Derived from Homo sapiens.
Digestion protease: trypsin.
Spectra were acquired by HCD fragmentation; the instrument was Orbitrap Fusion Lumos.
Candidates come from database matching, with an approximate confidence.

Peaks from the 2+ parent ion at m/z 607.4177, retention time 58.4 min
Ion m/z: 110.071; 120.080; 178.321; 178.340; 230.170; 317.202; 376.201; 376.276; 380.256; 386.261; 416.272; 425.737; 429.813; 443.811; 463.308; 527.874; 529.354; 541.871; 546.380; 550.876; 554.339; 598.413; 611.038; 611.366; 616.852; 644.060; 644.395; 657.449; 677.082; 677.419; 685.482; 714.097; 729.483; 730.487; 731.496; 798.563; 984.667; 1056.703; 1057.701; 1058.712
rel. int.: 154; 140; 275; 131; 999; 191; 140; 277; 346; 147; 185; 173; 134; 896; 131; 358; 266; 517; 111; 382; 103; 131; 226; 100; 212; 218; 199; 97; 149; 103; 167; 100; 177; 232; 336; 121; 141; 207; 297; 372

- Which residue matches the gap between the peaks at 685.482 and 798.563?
  Taking the difference yields 113.081, in agreement with leucine or isoleucine (L/I), residue mass 113.084.

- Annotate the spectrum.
  y4 = 685.482 | y5 +L = 798.563 | b1 +[TMT6plex]-S = 317.202 | b2 +V = 416.272 | b3 +L = 529.354 | b4++ +K[TMT6plex] = 443.811 | b6++ +PV = 541.871 | p-H2O++ = 598.413 | intact tag = 230.170

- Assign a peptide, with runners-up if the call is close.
  [TMT6plex]-SVLK[TMT6plex]PVL - 95%

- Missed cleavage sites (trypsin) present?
  None present.